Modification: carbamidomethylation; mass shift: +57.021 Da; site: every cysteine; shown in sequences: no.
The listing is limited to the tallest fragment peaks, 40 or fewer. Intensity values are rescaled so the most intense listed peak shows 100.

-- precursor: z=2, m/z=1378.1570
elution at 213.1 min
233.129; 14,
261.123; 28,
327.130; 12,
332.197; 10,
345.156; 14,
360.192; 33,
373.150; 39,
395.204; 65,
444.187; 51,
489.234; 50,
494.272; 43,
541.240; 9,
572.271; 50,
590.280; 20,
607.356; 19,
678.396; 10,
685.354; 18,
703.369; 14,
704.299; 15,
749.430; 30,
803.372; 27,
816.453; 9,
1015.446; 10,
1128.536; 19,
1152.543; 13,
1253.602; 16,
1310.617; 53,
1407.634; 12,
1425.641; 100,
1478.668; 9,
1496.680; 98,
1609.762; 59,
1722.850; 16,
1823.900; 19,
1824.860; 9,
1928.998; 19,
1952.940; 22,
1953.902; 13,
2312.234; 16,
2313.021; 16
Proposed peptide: (+42.01)-SGWAPYVETLLADGTCQDAAIVGYR - 99%
Mods: acetylation on the N-terminus
Calculated monoisotopic mass: 2754.2959 Da
Error: +1.3 ppm
Explained intensity: 84%
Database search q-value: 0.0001
Protein: Profilin (PFN1, A0A674GL26)
Position in protein: 2-26
Organism: Taeniopygia guttata
Residues the ladder does not order: S1-W3, C16-D18, G23-R25
Assigned peaks: y3 395.20; y4 494.27; y5 607.36; y6 678.40; y7 749.43; y10 1152.54; y11 1253.60; y12 1310.62; y13 1425.64; y14 1496.68; y15 1609.76; y16 1722.85; y17 1823.90; y18 1952.94; b3 373.15; b4 444.19; b5 541.24; b6 704.30; b7 803.37; y13-H2O 1407.63; y14-H2O 1478.67; b9-H2O 1015.45; b10-H2O 1128.54; a3 345.16; internal-PY-CO 233.13; internal-PY 261.12; internal-PYV 360.19; internal-PYVE 489.23; internal-PYVET 590.28; internal-PYVETL 703.37

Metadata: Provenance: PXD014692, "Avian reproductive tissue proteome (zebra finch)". The biological material was derived from Taeniopygia guttata. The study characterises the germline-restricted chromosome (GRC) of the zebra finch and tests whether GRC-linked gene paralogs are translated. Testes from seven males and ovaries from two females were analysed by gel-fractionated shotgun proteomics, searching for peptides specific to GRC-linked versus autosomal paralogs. Sample details: run type: fraction series; extract: RIPA buffer protein extract, SDS-PAGE in-gel tryptic digest. Proteolysis: trypsin. Spectra were recorded on Q Exactive using HCD fragmentation.